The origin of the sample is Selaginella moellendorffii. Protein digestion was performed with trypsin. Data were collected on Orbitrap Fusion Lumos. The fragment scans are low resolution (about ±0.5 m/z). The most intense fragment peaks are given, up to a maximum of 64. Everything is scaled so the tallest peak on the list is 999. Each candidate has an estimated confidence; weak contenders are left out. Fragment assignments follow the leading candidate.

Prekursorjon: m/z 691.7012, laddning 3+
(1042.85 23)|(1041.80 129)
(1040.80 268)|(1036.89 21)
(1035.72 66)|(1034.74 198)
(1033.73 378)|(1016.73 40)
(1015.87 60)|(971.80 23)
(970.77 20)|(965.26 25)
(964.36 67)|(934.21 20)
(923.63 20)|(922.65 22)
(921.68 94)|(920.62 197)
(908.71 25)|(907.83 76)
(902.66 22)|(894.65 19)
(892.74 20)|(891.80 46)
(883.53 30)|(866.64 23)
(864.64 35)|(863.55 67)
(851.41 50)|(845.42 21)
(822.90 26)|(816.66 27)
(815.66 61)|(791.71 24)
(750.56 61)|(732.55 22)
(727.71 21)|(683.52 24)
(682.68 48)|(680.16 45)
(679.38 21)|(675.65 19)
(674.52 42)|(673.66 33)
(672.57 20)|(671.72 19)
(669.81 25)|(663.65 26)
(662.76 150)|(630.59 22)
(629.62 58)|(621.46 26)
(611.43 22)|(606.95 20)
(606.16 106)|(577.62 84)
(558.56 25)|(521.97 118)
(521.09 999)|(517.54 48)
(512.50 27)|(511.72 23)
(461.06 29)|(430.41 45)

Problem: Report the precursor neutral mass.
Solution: The expression (m/z − 1.00728) × 3 evaluates to 2072.082 Da.

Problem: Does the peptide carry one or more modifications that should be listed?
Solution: No, none to report.

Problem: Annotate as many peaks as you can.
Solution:
y4 430.41
y10^2 521.09
y5 558.56
y11^2 577.62
y12^2 606.16
b5 621.46
y6 629.62
y6 13C 630.59
y13^2 662.76
b6 750.56
y15^2 791.71
y8 815.66
y8 13C 816.66
b7 863.55
b7 13C 864.64
y17^2 891.80
b8 920.62
b8 13C 921.68
b9 1033.73
b9 13C 1034.74
y10 1040.80
y10 13C 1041.80

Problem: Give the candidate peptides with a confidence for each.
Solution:
1) YQSIEELGLPQDAAQGLLK (almost certain)

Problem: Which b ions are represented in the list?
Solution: b5, b6, b7, b8 and b9.

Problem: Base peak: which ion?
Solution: m/z 521.09 is assigned as y10^2, that is, the last 10 residues (PQDAAQGLLK), charge 2+.

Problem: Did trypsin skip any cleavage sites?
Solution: Zero.

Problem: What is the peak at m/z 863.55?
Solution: m/z: 863.55 | Ion: b7 | Description: the first 7 residues (YQSIEEL), charge 1+